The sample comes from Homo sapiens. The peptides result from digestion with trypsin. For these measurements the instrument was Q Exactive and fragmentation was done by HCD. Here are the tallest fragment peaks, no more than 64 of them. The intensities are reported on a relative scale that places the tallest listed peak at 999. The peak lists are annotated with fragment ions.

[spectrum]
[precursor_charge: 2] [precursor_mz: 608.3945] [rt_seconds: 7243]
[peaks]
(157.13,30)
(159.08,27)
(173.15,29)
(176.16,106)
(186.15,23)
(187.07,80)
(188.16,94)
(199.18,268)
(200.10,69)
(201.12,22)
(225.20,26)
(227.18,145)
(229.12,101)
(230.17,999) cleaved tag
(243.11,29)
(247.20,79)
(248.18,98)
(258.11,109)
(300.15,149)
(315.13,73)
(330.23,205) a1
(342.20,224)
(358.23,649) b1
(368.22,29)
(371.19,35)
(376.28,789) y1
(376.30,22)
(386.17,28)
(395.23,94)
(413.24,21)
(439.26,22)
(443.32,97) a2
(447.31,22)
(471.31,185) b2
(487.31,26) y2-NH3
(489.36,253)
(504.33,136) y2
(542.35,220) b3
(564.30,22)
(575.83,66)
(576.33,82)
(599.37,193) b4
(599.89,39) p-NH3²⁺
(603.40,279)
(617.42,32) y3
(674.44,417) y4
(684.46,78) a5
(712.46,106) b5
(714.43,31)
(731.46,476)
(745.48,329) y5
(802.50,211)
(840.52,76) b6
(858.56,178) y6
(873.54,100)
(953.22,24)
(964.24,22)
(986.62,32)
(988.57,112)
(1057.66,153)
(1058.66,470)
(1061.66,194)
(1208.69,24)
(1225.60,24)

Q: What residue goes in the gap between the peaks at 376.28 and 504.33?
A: Gap 128.05: glutamine (Q), residue mass 128.06.

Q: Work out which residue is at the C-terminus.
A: K, lysine.

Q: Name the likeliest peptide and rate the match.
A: (+229.16)-QIAGLQK(+229.16) (very high)

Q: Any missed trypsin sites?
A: Missed sites: 0.

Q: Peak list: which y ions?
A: y1, y2, y3, y4, y5 and y6.

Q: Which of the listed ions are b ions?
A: b1, b2, b3, b4, b5 and b6.